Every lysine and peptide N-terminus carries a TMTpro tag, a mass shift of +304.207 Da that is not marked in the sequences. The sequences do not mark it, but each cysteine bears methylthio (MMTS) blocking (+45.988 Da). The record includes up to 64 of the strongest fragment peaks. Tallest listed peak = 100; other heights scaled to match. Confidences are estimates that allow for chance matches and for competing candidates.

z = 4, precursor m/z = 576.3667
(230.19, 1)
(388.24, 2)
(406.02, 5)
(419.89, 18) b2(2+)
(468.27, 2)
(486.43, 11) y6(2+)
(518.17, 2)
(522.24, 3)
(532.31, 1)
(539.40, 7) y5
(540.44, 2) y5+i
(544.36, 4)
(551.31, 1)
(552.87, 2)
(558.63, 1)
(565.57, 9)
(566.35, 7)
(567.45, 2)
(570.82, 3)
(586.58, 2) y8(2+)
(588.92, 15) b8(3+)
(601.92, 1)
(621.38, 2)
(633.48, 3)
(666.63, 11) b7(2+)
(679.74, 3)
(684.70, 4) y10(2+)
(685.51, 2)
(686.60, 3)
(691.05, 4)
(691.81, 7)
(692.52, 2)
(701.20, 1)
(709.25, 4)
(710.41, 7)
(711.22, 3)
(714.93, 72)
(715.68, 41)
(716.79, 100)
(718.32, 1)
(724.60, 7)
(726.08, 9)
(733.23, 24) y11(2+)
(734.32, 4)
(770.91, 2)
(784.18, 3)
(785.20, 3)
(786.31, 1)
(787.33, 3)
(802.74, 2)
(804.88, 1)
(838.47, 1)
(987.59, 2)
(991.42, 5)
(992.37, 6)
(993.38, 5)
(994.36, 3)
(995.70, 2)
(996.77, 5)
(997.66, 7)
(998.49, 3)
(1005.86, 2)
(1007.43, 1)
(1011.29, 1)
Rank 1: TKPPVAEKPPVAR
How sure: confident, 99%
Next best: none
Mods: only the fixed ones
Intensity explained: 20%
Cleavages seen: 5 of 12
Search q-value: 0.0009
Protein: NHS-like protein 2 (NHSL2, Q5HYW2)
Taxon: Homo sapiens
Observed mass: 2301.438 Da
Order not shown by the fragments: T1-K2, P4-V5, A6-E7, P9-R13

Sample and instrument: This sample is of Homo sapiens origin. Sample details: strain: neuroblastoma cell line expressing inducible ALK-BirA*; material: cells; extract: streptavidin pull-down of biotinylated proteins. Protease used: trypsin. The instrument in this experiment was Orbitrap Fusion Lumos; ions were fragmented by CID. Fragment tolerance: 0.5 m/z.